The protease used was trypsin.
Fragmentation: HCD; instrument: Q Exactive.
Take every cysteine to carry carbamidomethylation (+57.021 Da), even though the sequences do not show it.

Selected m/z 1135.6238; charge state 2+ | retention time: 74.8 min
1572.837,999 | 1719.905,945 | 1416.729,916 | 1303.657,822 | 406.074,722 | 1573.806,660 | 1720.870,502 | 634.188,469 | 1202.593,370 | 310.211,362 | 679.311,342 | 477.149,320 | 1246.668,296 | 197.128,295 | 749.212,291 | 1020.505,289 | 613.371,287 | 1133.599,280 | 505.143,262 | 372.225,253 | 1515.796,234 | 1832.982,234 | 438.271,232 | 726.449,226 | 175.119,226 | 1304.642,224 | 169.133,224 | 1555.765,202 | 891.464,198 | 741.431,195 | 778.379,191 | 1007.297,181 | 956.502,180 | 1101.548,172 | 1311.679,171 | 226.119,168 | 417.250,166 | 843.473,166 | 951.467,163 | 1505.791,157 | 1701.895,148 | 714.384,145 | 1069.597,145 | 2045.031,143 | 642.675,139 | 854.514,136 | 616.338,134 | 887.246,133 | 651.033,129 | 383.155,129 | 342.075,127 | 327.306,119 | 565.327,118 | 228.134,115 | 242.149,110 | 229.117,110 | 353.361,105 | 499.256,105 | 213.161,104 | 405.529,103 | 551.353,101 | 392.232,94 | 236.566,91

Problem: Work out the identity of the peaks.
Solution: 175.119 y1, 242.149 b3, 310.211 IPV internal, 417.250 y3, 438.271 b5, 551.353 b6, 613.371 PVLFGV internal, 616.338 y5, 854.514 b9, 1101.548 y9, 1202.593 y10, 1303.657 y11, 1416.729 y12, 1515.796 y13, 1572.837 y14, 1701.895 y15-H2O, 1719.905 y15, 1832.982 y16

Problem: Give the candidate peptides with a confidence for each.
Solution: AGIPVLFGVITTENIEQAIER
Confidence: 99%